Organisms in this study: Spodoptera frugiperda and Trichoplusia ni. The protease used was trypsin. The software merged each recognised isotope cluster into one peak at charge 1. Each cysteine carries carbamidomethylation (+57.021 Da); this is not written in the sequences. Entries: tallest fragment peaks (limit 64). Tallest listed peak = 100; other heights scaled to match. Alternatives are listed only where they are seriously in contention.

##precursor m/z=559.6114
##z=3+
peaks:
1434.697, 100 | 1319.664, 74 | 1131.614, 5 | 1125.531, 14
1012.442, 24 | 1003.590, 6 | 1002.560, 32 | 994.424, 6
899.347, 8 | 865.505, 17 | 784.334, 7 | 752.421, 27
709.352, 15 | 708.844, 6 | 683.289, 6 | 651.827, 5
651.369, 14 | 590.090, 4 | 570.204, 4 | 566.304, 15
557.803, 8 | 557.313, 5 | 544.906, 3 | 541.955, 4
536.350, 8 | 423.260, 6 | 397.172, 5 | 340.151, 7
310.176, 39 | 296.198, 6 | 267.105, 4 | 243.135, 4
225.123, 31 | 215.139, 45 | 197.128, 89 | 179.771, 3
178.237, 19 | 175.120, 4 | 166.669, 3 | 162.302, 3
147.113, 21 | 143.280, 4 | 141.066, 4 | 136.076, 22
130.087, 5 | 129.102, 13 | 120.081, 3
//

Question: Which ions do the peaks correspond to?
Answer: 147.11: y1 +K; 310.18: y2 +Y; 423.26: y3 +L; 536.35: y4 +L; 651.37: y5 +D; 752.42: y6 +T; 865.51: y7 +L; 1002.56: y8 +H; 1131.61: y9 +E; 566.30: y9++; 1319.66: y11 +GM; 1434.70: y12 +D; 243.14: b2 +EL; 129.10: y1-H2O; 130.09: y1-NH3; 557.80: y9-NH3++; 651.83: y11-NH3++; 708.84: y12-H2O++; 225.12: b2-H2O; 340.15: b3-H2O; 397.17: b4-H2O; 215.14: a2; 136.08: Imm-Y

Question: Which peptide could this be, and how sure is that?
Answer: ELDGMEHLTDLLYK
Confidence: 99%
Other candidates: nothing close

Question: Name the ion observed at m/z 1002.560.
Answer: Assignment for m/z 1002.560: y8, i.e. the last 8 residues (HLTDLLYK), charge 1+.

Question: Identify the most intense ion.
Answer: m/z 1434.697 corresponds to y12, i.e. the last 12 residues (DGMEHLTDLLYK), charge 1+.

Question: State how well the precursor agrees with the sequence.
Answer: The error is -0.2 ppm, given a calculated m/z of 559.6115.

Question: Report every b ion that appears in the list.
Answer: b2.